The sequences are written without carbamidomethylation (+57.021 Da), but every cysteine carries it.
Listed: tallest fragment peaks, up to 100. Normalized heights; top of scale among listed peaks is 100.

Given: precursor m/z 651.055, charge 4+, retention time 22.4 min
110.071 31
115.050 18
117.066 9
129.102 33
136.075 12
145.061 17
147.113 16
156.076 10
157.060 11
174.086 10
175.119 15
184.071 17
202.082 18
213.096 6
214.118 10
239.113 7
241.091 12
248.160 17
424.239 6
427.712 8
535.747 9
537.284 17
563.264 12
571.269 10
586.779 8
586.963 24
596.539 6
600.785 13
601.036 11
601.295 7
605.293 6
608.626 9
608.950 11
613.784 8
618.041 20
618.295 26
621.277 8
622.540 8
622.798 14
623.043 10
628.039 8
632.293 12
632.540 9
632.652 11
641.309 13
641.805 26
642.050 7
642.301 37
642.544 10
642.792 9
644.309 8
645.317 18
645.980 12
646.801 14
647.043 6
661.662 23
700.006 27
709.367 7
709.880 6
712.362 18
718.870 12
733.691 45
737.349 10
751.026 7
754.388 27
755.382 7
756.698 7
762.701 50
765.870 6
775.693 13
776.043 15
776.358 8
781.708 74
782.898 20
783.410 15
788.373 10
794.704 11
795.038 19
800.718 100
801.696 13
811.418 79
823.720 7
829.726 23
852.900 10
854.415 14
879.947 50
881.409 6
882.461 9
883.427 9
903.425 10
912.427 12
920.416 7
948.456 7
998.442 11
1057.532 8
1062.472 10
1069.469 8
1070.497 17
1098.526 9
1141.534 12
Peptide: GGSGGSTDSHHGGASYIPERTSSLQR (0.99)
PTMs: none
Calculated mass: 2600.1964 Da
Cleavages seen: 16 of 25
Protein: SH3 and multiple ankyrin repeat domains protein 1 (Shank1, D3YZU1)
Residues: 1902-1927
Taxon: Mus musculus
Measured neutral mass: 2600.191 Da
Residues whose order the peaks leave open: S15-I17, P18-E19, R20-Q25
What each peak is: {"imm(H)": 110.071, "b2": 115.050, "internal GS-CO": 117.066, "imm(Y)": 136.075, "internal GS": 145.061, "a3": 174.086, "y1": 175.119, "b3-H2O": 184.071, "b3": 202.082, "b4-H2O": 241.091, "y7++": 424.239, "y9++": 537.284, "y16+++": 586.963, "y23++++": 600.785, "y23++++ 13C": 601.036, "y17+++": 632.652, "p-NH3++++": 646.801, "y18+++": 661.662, "y19+++": 700.006, "y12-H2O++": 709.880, "y12++": 718.870, "y20+++": 733.691, "y13++": 754.388, "y21+++": 762.701, "y22+++": 781.708, "y14++": 782.898, "y23+++": 800.718, "y15++": 811.418, "y24+++": 829.726, "y16++": 879.947}

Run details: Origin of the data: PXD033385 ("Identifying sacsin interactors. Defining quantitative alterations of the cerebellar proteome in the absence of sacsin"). The study's record names Homo sapiens and Mus musculus. The sample: strain: C57BL/6; material: cerebellum; genotype: wild type; extract: whole tissue lysate (8 M urea); method: Orbitrap Exploris 480. Proteolysis: trypsin. Fragmentation technique: HCD.